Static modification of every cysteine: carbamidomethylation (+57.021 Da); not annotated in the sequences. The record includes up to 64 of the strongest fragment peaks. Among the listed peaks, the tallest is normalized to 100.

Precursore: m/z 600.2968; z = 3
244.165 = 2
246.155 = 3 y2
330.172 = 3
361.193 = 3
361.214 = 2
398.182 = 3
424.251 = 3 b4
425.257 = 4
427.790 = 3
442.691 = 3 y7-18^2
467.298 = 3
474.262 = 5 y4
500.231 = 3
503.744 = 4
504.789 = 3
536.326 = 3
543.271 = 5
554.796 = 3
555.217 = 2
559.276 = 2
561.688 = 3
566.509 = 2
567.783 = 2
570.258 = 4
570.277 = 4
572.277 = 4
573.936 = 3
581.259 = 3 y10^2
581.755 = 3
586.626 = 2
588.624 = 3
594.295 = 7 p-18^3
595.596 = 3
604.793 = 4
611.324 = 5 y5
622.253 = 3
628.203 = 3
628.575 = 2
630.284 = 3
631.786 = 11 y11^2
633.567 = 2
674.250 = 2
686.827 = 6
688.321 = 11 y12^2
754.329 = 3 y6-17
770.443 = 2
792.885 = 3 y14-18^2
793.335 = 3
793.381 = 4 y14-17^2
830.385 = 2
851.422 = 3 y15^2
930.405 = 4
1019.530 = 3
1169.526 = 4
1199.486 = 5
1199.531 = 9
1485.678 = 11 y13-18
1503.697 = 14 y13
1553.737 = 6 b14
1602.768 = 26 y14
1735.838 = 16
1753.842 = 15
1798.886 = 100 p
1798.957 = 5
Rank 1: PVVQITTGTMCHLDAR
Match confidence: 90%
Molecular formula: C75H127N23O24S2
Precursor mass error: -10.0 ppm
Matched intensity: 55%
Bond coverage: 9 of 15
From protein: Hydrogenase accessory protein HypB (Amuc_1398, B2UKU9)
Position in protein: 98-113
Precursor neutral mass: 1797.869 Da
Order not fixed by the main ion series: T7-C11, L13-D14, A15-R16

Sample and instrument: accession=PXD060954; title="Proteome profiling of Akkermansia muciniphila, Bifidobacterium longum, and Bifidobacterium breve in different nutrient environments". Biological source: Akkermansia muciniphila ATCC BAA-835. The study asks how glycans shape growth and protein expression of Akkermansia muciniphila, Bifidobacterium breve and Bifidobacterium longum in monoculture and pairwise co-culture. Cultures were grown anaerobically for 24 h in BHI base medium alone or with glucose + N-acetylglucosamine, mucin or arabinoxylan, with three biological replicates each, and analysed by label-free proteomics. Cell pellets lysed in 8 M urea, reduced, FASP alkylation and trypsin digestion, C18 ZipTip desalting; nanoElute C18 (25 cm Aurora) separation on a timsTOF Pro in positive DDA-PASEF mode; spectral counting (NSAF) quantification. Enzyme used for proteolysis: trypsin. Which instrument? timsTOF Pro.